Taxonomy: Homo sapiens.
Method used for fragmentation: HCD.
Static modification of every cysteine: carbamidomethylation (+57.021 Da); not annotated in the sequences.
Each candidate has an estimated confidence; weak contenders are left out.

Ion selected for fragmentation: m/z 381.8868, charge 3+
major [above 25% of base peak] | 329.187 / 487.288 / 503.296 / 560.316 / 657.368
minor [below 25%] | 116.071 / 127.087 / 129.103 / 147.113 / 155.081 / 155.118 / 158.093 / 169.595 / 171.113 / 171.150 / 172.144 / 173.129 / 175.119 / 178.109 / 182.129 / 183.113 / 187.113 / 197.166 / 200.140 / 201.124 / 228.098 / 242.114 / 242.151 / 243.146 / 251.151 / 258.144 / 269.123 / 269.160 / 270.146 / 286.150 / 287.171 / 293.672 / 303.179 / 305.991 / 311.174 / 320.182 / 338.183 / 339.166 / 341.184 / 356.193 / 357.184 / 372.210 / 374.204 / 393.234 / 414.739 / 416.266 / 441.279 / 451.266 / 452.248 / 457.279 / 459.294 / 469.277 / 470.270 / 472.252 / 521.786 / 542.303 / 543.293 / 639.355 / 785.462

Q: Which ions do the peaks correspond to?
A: 175.119 y1, 303.179 y2, 416.266 y3, 503.296 y4, 560.316 y5, 657.368 y6, 329.187 y6²⁺, 200.140 b2, 287.171 b3, 374.204 b4, 487.288 b5, 158.093 y1-NH3, 286.150 y2-NH3, 243.146 y4-H2O²⁺, 542.303 y5-H2O, 543.293 y5-NH3, 639.355 y6-H2O, 320.182 y6-H2O²⁺, 182.129 b2-H2O, 183.113 b2-NH3, 269.160 b3-H2O, 270.146 b3-NH3, 356.193 b4-H2O, 469.277 b5-H2O, 172.144 a2, 459.294 a5, 127.087 internal PG-CO, 155.081 internal PG, 173.129 internal SL-CO, 201.124 internal SL, 242.114 internal PGS, 242.151 internal LQ, 258.144 internal GSL

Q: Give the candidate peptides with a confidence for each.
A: KASSLPGSLQR
Reliability: 99%